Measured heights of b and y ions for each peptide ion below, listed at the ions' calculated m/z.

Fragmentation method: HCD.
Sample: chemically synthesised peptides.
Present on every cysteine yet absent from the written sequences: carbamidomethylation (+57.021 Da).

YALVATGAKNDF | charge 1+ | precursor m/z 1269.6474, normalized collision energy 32
235.108, 93 "b2"
348.192, 100 "b3"
395.156, 10 "y3"
447.260, 26 "b4"
523.251, 61 "y4"
594.288, 26 "y5"
651.310, 33 "y6"
676.366, 12 "b7"
752.357, 33 "y7"
823.394, 34 "y8"
922.463, 11 "y9"
989.541, 11 "b10"
1035.547, 7 "y10"
1104.568, 16 "b11"

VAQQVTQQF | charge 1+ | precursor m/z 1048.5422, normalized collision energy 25
166.086, 1 "y1"
171.113, 1 "b2"
294.145, 17 "y2"
299.171, 14 "b3"
422.203, 13 "y3"
427.230, 68 "b4"
523.251, 19 "y4"
526.298, 100 "b5"
622.320, 17 "y5"
627.346, 37 "b6"
750.378, 14 "y6"
755.405, 61 "b7"
878.437, 14 "y7"
883.463, 68 "b8"
949.474, 1 "y8"

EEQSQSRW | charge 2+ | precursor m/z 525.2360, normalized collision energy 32
205.097, 10 "y1"
259.092, 6 "b2"
361.198, 14 "y2"
448.230, 63 "y3"
576.289, 36 "y4"
663.321, 100 "y5"
791.379, 54 "y6"
845.375, 3 "b7"

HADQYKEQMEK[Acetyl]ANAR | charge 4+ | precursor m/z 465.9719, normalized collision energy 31
175.119, 14 "y1"
209.103, 21 "b2"
246.156, 15 "y2"
301.174, 5 "y5 2+"
324.130, 9 "b3"
360.199, 48 "y3"
372.177, 2 "b6 2+"
431.236, 100 "y4"
436.698, 7 "b7 2+"
452.189, 12 "b4"
500.728, 21 "b8 2+"
501.230, 8 "b12 3+"
566.248, 7 "b9 2+"
601.342, 59 "y5"
615.252, 37 "b5"
630.769, 26 "b10 2+"
730.384, 14 "y6"
743.347, 5 "b6"
872.390, 2 "b7"
1000.448, 3 "b8"

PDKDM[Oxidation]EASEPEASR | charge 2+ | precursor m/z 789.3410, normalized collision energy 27
175.119, 3 "y1"
213.087, 6 "b2"
262.151, 9 "y2"
333.188, 26 "y3"
341.182, 31 "b3"
456.209, 37 "b4"
559.283, 100 "y5"
603.244, 14 "b5"
683.301, 97 "y12 2+"
688.326, 23 "y6"
732.287, 37 "b6"
740.815, 49 "y13 2+"
775.358, 51 "y7"
803.324, 31 "b7"
846.395, 60 "y8"
975.438, 31 "y9"
1019.399, 57 "b9"
1122.473, 37 "y10"
1237.500, 51 "y11"
1245.494, 9 "b11"

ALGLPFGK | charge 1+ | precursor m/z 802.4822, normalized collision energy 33
185.128, 4 "b2"
204.134, 17 "y2"
242.150, 21 "b3"
351.203, 11 "y3"
355.234, 3 "b4"
448.255, 100 "y4"
452.287, 2 "b5"
561.340, 4 "y5"
599.355, 1 "b6"
618.361, 6 "y6"
731.445, 1 "y7"

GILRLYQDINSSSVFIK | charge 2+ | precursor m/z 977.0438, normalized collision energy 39
147.113, 35 "y1"
171.113, 5 "b2"
260.197, 21 "y2"
284.197, 5 "b3"
407.265, 16 "y3"
440.298, 13 "b4"
480.269, 18 "b8 2+"
506.334, 2 "y4"
536.811, 2 "b9 2+"
553.382, 6 "b5"
593.366, 2 "y5"
593.833, 3 "b10 2+"
637.349, 9 "b11 2+"
716.445, 16 "b6"
767.430, 1 "y7"
844.504, 20 "b7"
959.531, 100 "b8"
1072.615, 34 "b9"
1186.658, 14 "b10"
1273.690, 4 "b11"
1360.722, 3 "b12"
1447.754, 14 "b13"
1546.822, 7 "b14"
1693.891, 4 "b15"

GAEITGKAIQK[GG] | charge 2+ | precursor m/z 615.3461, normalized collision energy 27
129.066, 18 "b2"
258.108, 55 "b3"
261.156, 49 "y1"
371.193, 17 "b4"
389.214, 19 "y2"
430.253, 4 "y7 2+"
472.240, 16 "b5"
486.795, 6 "y8 2+"
502.298, 9 "y3"
529.262, 4 "b6"
551.317, 12 "y9 2+"
573.336, 7 "y4"
728.394, 11 "b8"
758.452, 47 "y6"
841.478, 38 "b9"
859.500, 100 "y7"
969.536, 28 "b10"
972.584, 20 "y8"

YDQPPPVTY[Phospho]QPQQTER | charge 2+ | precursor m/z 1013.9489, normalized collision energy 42
175.119, 41 "y1"
279.098, 25 "b2"
304.162, 12 "y2"
405.209, 16 "y3"
407.156, 16 "b3"
533.268, 13 "y4"
758.379, 100 "y6"
762.348, 32 "y12 2+"
886.438, 22 "y7"
1129.467, 29 "y8"
1230.515, 49 "y9"
1329.583, 32 "y10"
1426.636, 46 "y11"

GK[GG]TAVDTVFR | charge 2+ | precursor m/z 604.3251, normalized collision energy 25
175.119, 5 "y1"
300.167, 37 "b2"
322.187, 5 "y2"
401.214, 16 "b3"
421.256, 3 "y3"
472.251, 8 "b4"
522.303, 10 "y4"
571.320, 9 "b5"
575.814, 20 "y9 2+"
637.330, 23 "y5"
736.399, 23 "y6"
807.436, 37 "y7"
886.463, 5 "b8"
908.484, 100 "y8"

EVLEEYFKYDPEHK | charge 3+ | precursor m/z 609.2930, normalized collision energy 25
147.113, 5 "y1"
229.118, 17 "b2"
255.637, 7 "y4 2+"
284.172, 10 "y2"
342.202, 3 "b3"
458.730, 7 "y7 2+"
510.267, 47 "y4"
532.264, 11 "y8 2+"
600.288, 1 "b5"
601.292, 2 "b9 2+"
613.796, 34 "y9 2+"
625.294, 7 "y5"
678.317, 68 "y10 2+"
742.838, 100 "y11 2+"
788.357, 13 "y6"
799.380, 98 "y12 2+"
848.914, 2 "y13 2+"
916.452, 6 "y7"
1063.521, 3 "y8"

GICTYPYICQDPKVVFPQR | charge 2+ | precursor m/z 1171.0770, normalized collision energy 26
175.119, 2 "y1"
331.143, 5 "b3"
400.230, 21 "y3"
432.191, 6 "b4"
547.299, 20 "y4"
595.254, 9 "b5"
646.367, 12 "y5"
745.436, 5 "y6"
855.371, 4 "b7"
873.953, 64 "y14 2+"
955.485, 14 "y15 2+"
968.455, 12 "b8"
970.583, 100 "y8"
1006.009, 10 "y16 2+"
1085.610, 4 "y9"
1086.024, 15 "y17 2+"
1128.485, 3 "b9"
1213.669, 4 "y10"
1256.544, 2 "b10"
1371.571, 31 "b11"
1373.699, 15 "y11"
1486.783, 2 "y12"
1695.787, 2 "b14"
1746.900, 13 "y14"

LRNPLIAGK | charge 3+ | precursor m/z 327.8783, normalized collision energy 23
147.113, 8 "y1"
194.631, 2 "y4 2+"
204.134, 30 "y2"
241.148, 8 "b4 2+"
270.192, 2 "b2"
275.171, 46 "y3"
297.690, 1 "b5 2+"
299.700, 3 "y6 2+"
384.235, 100 "b3"
388.255, 75 "y4"
434.772, 1 "y8 2+"
481.288, 6 "b4"
501.340, 3 "y5"
594.372, 23 "b5"